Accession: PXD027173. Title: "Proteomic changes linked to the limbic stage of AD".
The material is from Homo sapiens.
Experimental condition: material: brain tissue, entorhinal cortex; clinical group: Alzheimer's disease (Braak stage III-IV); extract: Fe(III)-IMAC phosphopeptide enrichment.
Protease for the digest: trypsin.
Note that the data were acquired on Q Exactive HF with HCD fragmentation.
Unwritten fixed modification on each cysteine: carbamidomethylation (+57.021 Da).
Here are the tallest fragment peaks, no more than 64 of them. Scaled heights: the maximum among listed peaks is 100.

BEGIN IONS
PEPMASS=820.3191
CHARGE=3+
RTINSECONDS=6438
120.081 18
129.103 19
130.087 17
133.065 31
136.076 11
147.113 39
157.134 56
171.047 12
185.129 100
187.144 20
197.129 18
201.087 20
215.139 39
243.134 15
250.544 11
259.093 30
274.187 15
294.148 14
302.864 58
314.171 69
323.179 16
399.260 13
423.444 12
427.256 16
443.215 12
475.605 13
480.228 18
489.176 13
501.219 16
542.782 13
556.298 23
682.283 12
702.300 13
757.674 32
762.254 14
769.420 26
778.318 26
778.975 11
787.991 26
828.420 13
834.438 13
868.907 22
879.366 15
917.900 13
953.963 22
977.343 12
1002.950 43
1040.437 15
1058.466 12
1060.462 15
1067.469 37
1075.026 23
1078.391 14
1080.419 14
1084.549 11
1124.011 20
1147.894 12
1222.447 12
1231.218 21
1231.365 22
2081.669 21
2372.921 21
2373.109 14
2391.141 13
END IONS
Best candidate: IAELEEEQS[+79.9663]QGSTTNS[+79.9663]DWM[+15.9949]K
Est. probability: 0.95
Formula: C94H149N25O46P2S | Theoretical neutral mass: 2457.9284 Da | Share of listed intensity explained: 37% | Cleavages seen: 11 of 19 | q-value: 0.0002 | Protein: Microtubule-associated protein 1B (MAP1B, P46821) | Measured neutral mass: 2457.935 Da | Residues whose order the peaks leave open: I1-A2, E6-Q10, G11-S12, T14-N15, S16-D17
Annotation: y1-H2O (129.103) | y1-NH3 (130.087) | y1 (147.113) | a2 (157.134) | b2 (185.129) | y2 (294.148) | b3 (314.171) | a4 (399.260) | b4 (427.256) | internal AELE (443.215) | y3 (480.228) | y7^2 (489.176) | internal ELEE (501.219) | b5 (556.298) | y5 (762.254) | y6-H3PO4 (778.318) | y7-H3PO4 (879.366) | y7 (977.343) | y8 (1078.391) | y10 (1222.447)